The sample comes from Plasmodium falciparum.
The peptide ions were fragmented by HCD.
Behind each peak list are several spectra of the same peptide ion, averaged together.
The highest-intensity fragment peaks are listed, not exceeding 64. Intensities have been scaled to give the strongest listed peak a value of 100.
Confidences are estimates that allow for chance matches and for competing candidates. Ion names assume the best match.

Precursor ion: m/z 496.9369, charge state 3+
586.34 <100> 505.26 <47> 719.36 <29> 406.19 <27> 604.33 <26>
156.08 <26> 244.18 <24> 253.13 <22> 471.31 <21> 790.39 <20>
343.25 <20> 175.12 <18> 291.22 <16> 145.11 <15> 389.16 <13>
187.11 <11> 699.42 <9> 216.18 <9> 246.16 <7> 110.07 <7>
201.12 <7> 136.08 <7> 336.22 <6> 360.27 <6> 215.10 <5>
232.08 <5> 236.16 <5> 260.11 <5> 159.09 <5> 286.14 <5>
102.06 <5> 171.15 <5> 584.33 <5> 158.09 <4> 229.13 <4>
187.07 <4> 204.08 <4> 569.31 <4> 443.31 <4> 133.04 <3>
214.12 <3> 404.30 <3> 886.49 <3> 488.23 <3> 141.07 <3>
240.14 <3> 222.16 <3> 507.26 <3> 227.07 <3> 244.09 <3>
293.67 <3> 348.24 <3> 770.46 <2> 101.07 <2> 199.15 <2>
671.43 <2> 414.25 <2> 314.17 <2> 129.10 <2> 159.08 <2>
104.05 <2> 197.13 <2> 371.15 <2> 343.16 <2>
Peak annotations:
175.12: y1 +R
246.16: y2 +A
406.19: y3 +C[Carbamidomethyl]
505.26: y4 +V
253.13: y4 2+
604.33: y5 +V
719.36: y6 +D
790.39: y7 +A
244.18: b1 +[iTRAQ4plex]-V
343.25: b2 +V
471.31: b3 +Q
586.34: b4 +D
699.42: b5 +I
770.46: b6 +A
158.09: y1-NH3
229.13: y2-NH3
389.16: y3-NH3
488.23: y4-NH3
569.31: b4-NH3
216.18: a1
443.31: a3
671.43: a5
159.08: int. AD-CO
171.15: int. VV-CO
187.07: int. AD
187.11: int. DV-CO
199.15: int. VV
204.08: int. C[Carbamidomethyl]A-CO
215.10: int. DV
232.08: int. C[Carbamidomethyl]A
244.09: int. QD
260.11: int. VC[Carbamidomethyl]
286.14: int. ADV
314.17: int. DVV
343.16: int. VQD
101.07: imm(Q)
133.04: imm(C(cam))
145.11: cleaved tag
Potential peptides: {"[iTRAQ4plex]-VVQDIADVVC[Carbamidomethyl]AR": 0.99}
Molecular formula: C60[13C]3H109N18[15N]O20S
Theoretical neutral mass: 1487.7888 Da
Bond coverage: 11 of 11